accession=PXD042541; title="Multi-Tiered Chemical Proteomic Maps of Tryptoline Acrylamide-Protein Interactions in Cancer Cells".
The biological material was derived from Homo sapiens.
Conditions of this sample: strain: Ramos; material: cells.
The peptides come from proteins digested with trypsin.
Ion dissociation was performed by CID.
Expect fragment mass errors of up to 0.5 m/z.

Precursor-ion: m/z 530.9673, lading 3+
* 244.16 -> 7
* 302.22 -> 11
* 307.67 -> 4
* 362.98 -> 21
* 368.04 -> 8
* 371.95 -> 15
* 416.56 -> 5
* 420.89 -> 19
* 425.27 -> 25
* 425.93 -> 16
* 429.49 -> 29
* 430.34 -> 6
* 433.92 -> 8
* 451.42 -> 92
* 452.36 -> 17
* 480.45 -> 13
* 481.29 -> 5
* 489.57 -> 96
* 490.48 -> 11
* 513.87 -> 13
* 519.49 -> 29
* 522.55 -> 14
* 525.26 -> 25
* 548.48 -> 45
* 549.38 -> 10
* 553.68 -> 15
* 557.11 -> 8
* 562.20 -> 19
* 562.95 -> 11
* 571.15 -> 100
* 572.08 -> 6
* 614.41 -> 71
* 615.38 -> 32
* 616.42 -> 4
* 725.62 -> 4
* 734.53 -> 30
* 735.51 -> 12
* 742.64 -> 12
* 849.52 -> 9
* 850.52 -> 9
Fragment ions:
m/z 307.67: y2++
m/z 368.04: b3++
m/z 371.95: y3++
m/z 416.56: b4-H2O++
m/z 425.27: b4++
m/z 429.49: y4++
m/z 451.42: y1
m/z 452.36: y1 M+1
m/z 480.45: b5-H2O++
m/z 489.57: b5++
m/z 522.55: y5++
m/z 525.26: precursor-H2O+++
m/z 548.48: b2
m/z 549.38: b2 M+1
m/z 571.15: b6++
m/z 614.41: y2
m/z 615.38: y2 M+1
m/z 725.62: y3-NH3
m/z 734.53: b3
m/z 735.51: b3 M+1
m/z 742.64: y3
m/z 849.52: b4
Call: DK[+304.2071]WDQYK[+304.2071]
Posterior probability: 0.95
Also possible: none in contention
Mods: a TMTpro tag on K2 and a TMTpro tag on K7; Error: +6.4 ppm; Matched intensity: 75%; Organism: Homo sapiens; Order not fixed by the main ion series: D1-K2